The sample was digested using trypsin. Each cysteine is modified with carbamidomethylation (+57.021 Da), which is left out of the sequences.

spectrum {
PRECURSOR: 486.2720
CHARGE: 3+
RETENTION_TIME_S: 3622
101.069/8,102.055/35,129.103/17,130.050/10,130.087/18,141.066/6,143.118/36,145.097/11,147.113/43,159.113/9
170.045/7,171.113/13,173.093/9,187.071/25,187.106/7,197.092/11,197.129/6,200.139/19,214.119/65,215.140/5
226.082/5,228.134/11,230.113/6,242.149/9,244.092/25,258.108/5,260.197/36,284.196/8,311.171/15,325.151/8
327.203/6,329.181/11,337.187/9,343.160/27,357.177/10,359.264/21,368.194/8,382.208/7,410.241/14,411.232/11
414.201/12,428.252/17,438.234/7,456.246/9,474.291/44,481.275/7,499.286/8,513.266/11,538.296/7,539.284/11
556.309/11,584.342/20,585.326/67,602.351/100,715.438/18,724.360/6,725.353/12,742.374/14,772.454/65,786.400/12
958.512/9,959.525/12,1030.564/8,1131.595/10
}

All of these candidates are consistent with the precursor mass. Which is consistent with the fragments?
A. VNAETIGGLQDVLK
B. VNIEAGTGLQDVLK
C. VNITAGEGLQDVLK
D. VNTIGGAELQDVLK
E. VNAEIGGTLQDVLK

Select C (VNITAGEGLQDVLK). b and y ions with a match: 10 for A, 11 for B, 14 for C, 9 for D and 9 for E.

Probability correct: 99%
Interpreted peaks:
  102.055 immonium E
  129.103 y1-H2O
  130.087 y1-NH3
  143.118 int. GL-CO
  145.097 int. TA-CO
  147.113 y1
  171.113 int. GL
  173.093 int. TA
  187.071 int. GE
  197.092 b2-NH3
  197.129 int. IT-H2O
  200.139 int. NI-CO
  214.119 b2
  215.140 int. IT
  228.134 int. NI
  230.113 int. TAG
  242.149 int. LQ
  244.092 int. QD
  258.108 int. AGE
  260.197 y2
  311.171 int. NIT-H2O
  327.203 b3
  329.181 int. NIT
  343.160 int. QDV
  357.177 int. LQD
  359.264 y3
  410.241 b4-H2O
  414.201 int. GLQD
  428.252 b4
  456.246 int. LQDV
  474.291 y4
  481.275 b5-H2O
  499.286 b5
  538.296 b6-H2O
  539.284 b6-NH3
  556.309 b6
  584.342 y5-H2O
  585.326 y5-NH3
  602.351 y5
  715.438 y6
  724.360 b8-H2O
  725.353 b8-NH3
  742.374 b8
  772.454 y7
  958.512 y9